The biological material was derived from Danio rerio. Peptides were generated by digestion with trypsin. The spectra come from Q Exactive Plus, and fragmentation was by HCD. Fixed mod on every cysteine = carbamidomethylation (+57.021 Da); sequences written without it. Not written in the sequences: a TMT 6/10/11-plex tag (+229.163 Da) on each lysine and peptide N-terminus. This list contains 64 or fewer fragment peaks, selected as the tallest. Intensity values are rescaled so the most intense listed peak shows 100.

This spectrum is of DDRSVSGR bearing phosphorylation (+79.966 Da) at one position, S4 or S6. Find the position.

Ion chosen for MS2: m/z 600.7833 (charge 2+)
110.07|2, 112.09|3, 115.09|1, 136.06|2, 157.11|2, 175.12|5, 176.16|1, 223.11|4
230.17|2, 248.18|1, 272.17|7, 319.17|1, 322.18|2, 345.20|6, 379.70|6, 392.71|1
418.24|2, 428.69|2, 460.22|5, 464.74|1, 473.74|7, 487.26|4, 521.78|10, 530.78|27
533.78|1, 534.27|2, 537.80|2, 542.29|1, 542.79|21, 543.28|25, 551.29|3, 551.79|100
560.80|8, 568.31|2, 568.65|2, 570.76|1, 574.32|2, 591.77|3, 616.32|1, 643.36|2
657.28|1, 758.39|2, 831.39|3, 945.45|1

Checked against y3 at 319.17 and y4 at 418.24: S4 fits, no fit for S6. The modification is on S4: DDRS[Phospho]VSGR.

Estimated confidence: firm
Peak annotations: 551.79 p-H3PO4²⁺; 379.70 y7-H3PO4²⁺; 345.20 b1; 175.12 y1; 460.22 b2; 487.26 y5-H3PO4; 112.09 R-NH3 immonium; 591.77 p-H2O²⁺; 230.17 whole tag; 643.36 y6-H3PO4; 322.18 y6-H3PO4²⁺; 758.39 y7-H3PO4; 157.11 y1-H2O; 418.24 y4; 428.69 y7²⁺; 616.32 b3; 392.71 b5-H3PO4²⁺; 319.17 y3; 464.74 b7-H3PO4²⁺